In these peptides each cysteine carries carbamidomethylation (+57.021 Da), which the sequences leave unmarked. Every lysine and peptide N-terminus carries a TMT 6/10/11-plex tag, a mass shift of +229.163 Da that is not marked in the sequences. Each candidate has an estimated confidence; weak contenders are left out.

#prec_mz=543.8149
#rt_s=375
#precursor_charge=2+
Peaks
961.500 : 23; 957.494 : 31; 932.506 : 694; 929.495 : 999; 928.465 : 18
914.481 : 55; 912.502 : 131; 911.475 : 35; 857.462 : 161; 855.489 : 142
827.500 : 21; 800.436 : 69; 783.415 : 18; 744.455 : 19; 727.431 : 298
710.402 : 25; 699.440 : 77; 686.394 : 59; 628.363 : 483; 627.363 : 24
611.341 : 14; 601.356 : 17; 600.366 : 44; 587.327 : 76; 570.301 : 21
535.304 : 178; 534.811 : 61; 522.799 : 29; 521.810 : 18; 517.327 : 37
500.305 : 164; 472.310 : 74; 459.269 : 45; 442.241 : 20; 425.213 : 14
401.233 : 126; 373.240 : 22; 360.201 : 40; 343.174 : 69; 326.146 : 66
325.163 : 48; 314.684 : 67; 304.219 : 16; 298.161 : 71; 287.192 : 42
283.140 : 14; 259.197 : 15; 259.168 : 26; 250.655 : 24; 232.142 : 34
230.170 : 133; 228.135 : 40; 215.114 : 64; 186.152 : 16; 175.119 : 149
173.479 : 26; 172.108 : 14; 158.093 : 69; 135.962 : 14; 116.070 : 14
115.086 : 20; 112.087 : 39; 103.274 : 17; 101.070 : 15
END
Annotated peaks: 101.070 = immonium Q | 112.087 = immonium R-NH3 | 158.093 = y1-NH3 | 175.119 = y1 | 215.114 = y2-NH3 | 228.135 = internal VQ | 230.170 = cleaved tag | 232.142 = y2 | 259.197 = a1 | 287.192 = b1 | 343.174 = y3-NH3 | 360.201 = y3 | 373.240 = a2 | 401.233 = b2 | 442.241 = y4-NH3 | 459.269 = y4 | 472.310 = a3 | 500.305 = b3 | 534.811 = prec-H2O(2+) | 535.304 = prec-NH3(2+) | 570.301 = y5-NH3 | 587.327 = y5 | 600.366 = a4 | 611.341 = b4-NH3 | 628.363 = b4 | 686.394 = y6 | 699.440 = a5 | 710.402 = b5-NH3 | 727.431 = b5 | 783.415 = y7-NH3 | 800.436 = y7 | 827.500 = a6 | 855.489 = b6 | 912.502 = b7
First choice: GNVQVQGR
Conf.: 99%
Alternative assignments: nothing close
PTMs: only the fixed ones
Chemical formula: C42[13C]4H80N15[15N]O14
Precursor error: +0.7 ppm
Backbone bonds with an ion: 7 of 7
Source protein: argininosuccinate synthase (CHLRE_09g416050v5, A8J506)

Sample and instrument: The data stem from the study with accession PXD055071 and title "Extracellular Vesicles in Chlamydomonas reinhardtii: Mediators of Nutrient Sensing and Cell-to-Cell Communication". Source organism: Chlamydomonas reinhardtii. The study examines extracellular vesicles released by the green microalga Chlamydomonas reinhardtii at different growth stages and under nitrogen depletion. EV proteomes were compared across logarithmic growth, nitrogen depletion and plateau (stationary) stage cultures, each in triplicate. Sample conditions: material: extracellular vesicles from culture medium. The peptides result from digestion with trypsin. Precursors were fragmented using HCD; instrument: Orbitrap Fusion.